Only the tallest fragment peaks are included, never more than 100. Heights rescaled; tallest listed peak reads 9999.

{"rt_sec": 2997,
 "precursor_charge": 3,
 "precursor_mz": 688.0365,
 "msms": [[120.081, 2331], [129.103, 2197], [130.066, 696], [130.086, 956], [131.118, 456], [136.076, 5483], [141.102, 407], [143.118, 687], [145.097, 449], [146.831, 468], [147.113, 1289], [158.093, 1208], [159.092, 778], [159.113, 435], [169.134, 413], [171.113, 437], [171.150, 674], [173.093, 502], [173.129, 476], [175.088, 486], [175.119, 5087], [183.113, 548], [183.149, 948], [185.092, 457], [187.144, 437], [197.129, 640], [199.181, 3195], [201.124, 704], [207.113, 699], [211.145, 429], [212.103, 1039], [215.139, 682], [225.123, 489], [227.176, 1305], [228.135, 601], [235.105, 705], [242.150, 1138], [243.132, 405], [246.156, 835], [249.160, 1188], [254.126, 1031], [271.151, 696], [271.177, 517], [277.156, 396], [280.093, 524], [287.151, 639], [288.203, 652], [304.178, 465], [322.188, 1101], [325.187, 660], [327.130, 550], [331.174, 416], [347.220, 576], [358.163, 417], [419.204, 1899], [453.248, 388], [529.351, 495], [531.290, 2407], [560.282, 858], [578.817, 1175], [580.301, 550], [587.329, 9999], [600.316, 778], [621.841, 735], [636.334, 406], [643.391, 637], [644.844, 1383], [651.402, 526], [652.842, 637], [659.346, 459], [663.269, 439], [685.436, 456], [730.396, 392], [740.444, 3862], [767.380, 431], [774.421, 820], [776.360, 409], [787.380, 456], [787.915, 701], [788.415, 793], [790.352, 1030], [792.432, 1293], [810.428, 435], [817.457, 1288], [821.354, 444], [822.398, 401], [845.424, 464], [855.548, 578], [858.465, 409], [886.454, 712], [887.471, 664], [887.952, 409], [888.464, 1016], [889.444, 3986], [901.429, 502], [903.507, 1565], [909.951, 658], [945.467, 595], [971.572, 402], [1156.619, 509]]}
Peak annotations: 587.329 [y9++], 136.076 [imm. Y], 175.119 [y1], 889.444 [b7], 740.444 [y6], 199.181 [a2], 120.081 [imm. F], 419.204 [int DFR], 903.507 [y7], 644.844 [y10++], 227.176 [b2], 158.093 [y1-NH3], 578.817 [y9-NH3++], 242.150 [int LQ], 212.103 [int PN], 774.421 [b6], 788.415 [y12-NH3++ M+1], 787.915 [y12-NH3++], 271.151 [int NR], 325.187 [int PNL], 909.951 [y14-NH3++], 288.203 [y2], 643.391 [y5], 228.135 [int NL], 580.301 [b9++], 271.177 [y2-NH3], 1156.619 [y9-NH3], 529.351 [y4], 304.178 [int FR], 845.424 [y13-NH3++], 767.380 [b12++], 358.163 [int LED], 887.952 [b14++], 636.334 [y10-NH3++], 453.248 [int PNLQ]
Suggested sequence: LLEDFRN(+0.98)NRYPNLQLR
Confidence: firm
Not ruled out: nothing close
Mods: deamidation on N7
Molecular formula: C91H144N28O27
Calculated mass: 2061.0756 Da
Explained intensity: 56%
Bonds covered: 9 of 15
Species: Homo sapiens
Measured neutral mass: 2061.088 Da

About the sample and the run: The material is from Homo sapiens. Tandem affinity purification-mass spectrometry was used to find proteins bound to RIF1, a DNA end-joining factor acting downstream of 53BP1. SFB-tagged endogenous RIF1 (CRISPR knock-in) was purified from soluble and chromatin fractions of 293T cells. Reverse purifications used overexpressed SFB-tagged ASF1A or ASF1B. The sample: strain: HEK293T; material: cells; genotype: overexpression of SFB-tagged ASF1A; treatment: bait: SFB-ASF1A; extract: tandem affinity purification. Proteins were cut into peptides with trypsin. Note that the data were acquired on Q Exactive HF with HCD fragmentation.